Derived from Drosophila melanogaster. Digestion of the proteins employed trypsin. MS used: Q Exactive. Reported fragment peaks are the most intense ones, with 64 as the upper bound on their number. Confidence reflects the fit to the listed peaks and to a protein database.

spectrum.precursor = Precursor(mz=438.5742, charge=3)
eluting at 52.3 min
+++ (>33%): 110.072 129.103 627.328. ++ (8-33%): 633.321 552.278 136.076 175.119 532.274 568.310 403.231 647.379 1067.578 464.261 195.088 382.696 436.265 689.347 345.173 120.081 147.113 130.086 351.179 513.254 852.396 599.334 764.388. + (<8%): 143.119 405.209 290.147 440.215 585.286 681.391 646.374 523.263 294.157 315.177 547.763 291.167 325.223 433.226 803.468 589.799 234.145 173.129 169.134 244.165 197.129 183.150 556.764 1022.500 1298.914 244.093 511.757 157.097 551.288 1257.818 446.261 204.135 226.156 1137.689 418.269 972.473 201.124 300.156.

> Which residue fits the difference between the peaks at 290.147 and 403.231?
Between the peaks lies a gap of 113.084, matching leucine or isoleucine (L/I), for which the residue mass is 113.084.

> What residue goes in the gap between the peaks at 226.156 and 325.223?
Gap of 99.067 observed, consistent with residue mass 99.068 for valine (V).

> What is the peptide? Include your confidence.
KPVQDLTELDR
Match probability: 99%
Next best: none

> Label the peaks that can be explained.
ion	m/z
y1	175.119
b2	226.156
y2	290.147
b3	325.223
y3	403.231
int. PVQD	440.215
y4	532.274
b5-NH3	551.288
b5	568.310
y5	633.321
b6	681.391
y8-NH3	972.473
Apparently also in the isolation window: HGVGIYHFNSGK/3 at m/z 439.22, with y1 147.113, b2 195.088, y2 204.135, y3 291.167, b3 294.157, b4 351.179, y4 405.209, b5 464.261, y5 552.278, b6 627.328, b7 764.388, y7 852.396